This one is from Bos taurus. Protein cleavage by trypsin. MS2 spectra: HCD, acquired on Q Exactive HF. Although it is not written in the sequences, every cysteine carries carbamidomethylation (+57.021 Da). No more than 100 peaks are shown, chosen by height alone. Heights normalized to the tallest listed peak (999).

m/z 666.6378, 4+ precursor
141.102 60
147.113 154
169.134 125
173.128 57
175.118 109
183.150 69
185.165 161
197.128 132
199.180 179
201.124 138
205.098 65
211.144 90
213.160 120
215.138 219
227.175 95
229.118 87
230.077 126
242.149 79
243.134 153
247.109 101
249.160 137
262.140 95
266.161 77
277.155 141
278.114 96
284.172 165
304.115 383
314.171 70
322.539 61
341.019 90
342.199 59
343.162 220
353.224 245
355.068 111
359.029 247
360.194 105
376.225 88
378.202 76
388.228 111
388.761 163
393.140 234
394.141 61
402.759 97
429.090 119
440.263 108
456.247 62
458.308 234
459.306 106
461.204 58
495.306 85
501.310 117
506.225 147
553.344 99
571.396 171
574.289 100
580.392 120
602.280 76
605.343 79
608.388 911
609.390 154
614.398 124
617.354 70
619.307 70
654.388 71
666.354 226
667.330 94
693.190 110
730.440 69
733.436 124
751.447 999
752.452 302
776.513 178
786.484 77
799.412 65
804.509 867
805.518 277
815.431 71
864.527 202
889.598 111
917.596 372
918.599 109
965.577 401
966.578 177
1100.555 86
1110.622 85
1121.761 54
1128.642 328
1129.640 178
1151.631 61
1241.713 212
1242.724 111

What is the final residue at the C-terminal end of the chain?
Lysine (K)

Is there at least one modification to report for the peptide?
The answer is no.

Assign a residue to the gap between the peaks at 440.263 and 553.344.
The residue mass of leucine or isoleucine (L/I) is 113.084, which matches the gap of 113.081.

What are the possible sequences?
LGRPLAPVLYNDILYTLPTLGVHK
Conf.: very strong, 99%

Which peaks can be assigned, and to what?
147.11 y1, 169.13 int(PV-28), 183.15 int(PL-28), 185.17 int(VL-28), 197.13 int(PV), 199.18 int(IL-28), 201.12 int(DI-28), 211.14 int(PL), 213.16 int(VL), 215.14 int(TL), 227.18 int(IL), 229.12 int(DI), 230.08 int(ND), 249.16 int(LY-28), 266.16 y2-18, 277.16 int(LY), 278.11 int(YN), 284.17 y2, 342.20 int(DIL), 343.16 int(NDI), 353.22 b7^2, 360.19 int(LYT-18), 376.23 y7^2, 378.20 int(LYT), 393.14 int(YND), 394.14 int(YND)+i, 402.76 b8^2, 440.26 y4, 456.25 int(NDIL), 459.31 b9^2, 506.23 int(LYND), 553.34 y5, 580.39 a6, 605.34 int(PTLGVH), 608.39 b6, 609.39 b6+i, 654.39 y6, 733.44 y7-18, 751.45 y7, 752.45 y7+i, 776.51 a8, 804.51 b8, 805.52 b8+i, 864.53 y8, 889.60 a9, 917.60 b9, 918.60 b9+i, 965.58 y9, 966.58 y9+i, 1110.62 y10-18, 1128.64 y10, 1129.64 y10+i, 1241.71 y11, 1242.72 y11+i

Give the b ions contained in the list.
b6, b7, b8 and b9.

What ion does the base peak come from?
The peak at m/z 751.447 comes from y7, that is, the last 7 residues (PTLGVHK), charge 1+.

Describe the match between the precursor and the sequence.
That is an error of +0.4 ppm, since the calculated m/z is 666.6375.